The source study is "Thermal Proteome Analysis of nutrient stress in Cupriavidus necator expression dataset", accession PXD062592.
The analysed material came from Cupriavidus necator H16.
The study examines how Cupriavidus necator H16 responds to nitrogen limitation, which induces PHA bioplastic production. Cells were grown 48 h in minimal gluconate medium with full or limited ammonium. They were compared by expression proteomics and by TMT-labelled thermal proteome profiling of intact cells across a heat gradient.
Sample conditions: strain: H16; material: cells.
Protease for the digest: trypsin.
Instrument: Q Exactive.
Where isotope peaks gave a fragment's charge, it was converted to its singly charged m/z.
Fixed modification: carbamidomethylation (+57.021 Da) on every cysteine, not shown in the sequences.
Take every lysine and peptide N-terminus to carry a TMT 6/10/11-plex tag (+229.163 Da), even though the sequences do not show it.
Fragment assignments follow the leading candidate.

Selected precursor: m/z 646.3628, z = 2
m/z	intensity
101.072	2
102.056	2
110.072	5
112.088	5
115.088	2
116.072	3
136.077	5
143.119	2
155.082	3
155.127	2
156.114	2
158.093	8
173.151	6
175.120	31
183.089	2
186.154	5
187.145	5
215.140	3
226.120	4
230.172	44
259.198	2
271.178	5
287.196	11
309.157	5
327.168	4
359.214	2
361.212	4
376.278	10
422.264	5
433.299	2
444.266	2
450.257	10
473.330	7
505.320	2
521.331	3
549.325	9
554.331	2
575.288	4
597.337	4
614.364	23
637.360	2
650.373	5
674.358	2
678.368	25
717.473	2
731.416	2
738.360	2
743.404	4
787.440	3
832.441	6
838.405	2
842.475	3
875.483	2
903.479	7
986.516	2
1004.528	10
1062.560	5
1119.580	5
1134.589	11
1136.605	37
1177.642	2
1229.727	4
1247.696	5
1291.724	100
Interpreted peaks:
- parent, 1291.724
- cleaved tag, 230.172
- y1, 175.120
- b4, 678.368
- y6, 614.364
- b1, 287.196
- b2, 450.257
- b8, 1004.528
- b3, 549.325
- y1-NH3, 158.093
- b7, 903.479
- b6, 832.441
- a2, 422.264
- a4, 650.373
- Imm-Y, 136.077
- Imm-R-NH3, 112.088
- y2-NH3, 271.178
- y6-NH3, 597.337
- int. PGA, 226.120
- y7, 743.404
- int. PGAT, 327.168
- a3, 521.331
- y8, 842.475
- a7, 875.483
- a1, 259.198
- parent-H2O++, 637.360
- b8-H2O, 986.516
- Imm-E, 102.056
Match: GYVEPGATLR
How sure: high, 99%
PTMs: only the fixed ones | Calculated monoisotopic mass: 1290.7135 Da | Precursor mass error: -1.9 ppm | Species: Cupriavidus necator | Neutral mass: 1290.711 Da